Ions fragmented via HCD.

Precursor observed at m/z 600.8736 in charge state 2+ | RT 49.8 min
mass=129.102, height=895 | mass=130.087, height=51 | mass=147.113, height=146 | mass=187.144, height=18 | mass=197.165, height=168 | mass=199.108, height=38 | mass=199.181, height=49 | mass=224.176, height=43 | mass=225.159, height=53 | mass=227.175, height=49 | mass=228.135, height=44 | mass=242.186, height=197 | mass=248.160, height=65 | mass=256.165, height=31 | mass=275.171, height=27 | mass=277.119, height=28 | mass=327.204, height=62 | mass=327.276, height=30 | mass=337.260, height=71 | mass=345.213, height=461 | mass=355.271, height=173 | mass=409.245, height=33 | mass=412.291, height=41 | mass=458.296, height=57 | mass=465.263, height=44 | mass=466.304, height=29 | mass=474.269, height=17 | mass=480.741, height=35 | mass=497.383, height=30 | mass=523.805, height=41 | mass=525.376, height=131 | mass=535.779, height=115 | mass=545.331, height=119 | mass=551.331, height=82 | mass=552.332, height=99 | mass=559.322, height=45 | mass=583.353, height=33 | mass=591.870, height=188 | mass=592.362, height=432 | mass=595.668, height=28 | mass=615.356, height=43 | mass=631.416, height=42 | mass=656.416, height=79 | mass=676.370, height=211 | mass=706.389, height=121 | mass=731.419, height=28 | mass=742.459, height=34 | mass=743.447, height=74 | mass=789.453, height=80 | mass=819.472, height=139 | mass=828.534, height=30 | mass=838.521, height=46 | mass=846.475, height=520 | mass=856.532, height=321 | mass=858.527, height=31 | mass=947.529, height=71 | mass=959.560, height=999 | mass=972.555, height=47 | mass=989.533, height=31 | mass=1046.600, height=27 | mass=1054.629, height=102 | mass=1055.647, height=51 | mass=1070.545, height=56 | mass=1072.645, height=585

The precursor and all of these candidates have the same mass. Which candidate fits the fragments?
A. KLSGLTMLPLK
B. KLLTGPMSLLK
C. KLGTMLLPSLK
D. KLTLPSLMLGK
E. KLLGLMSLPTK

Best fit: E
How many b and y ions match? 6 for A, 7 for B, 5 for C, 6 for D and 18 for E.

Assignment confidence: 99%
Annotation: 147.11 = y1+; 248.16 = y2+; 345.21 = y3+; 458.30 = y4+; 545.33 = y5+; 676.37 = y6+; 789.45 = y7+; 846.48 = y8+; 959.56 = y9+; 1072.65 = y10+; 242.19 = b2+; 355.27 = b3+; 412.29 = b4+; 525.38 = b5+; 656.42 = b6+; 743.45 = b7+; 856.53 = b8+; 1054.63 = b10+; 129.10 = y1-H2O+; 130.09 = y1-NH3+; 327.20 = y3-H2O+; 224.18 = b2-H2O+; 225.16 = b2-NH3+; 337.26 = b3-H2O+; 838.52 = b8-H2O+; 327.28 = a3+; 497.38 = a5+; 828.53 = a8+; 591.87 = p-H2O++; 592.36 = p-NH3++; 199.11 = int PT; 199.18 = int LL-CO; 227.18 = int LL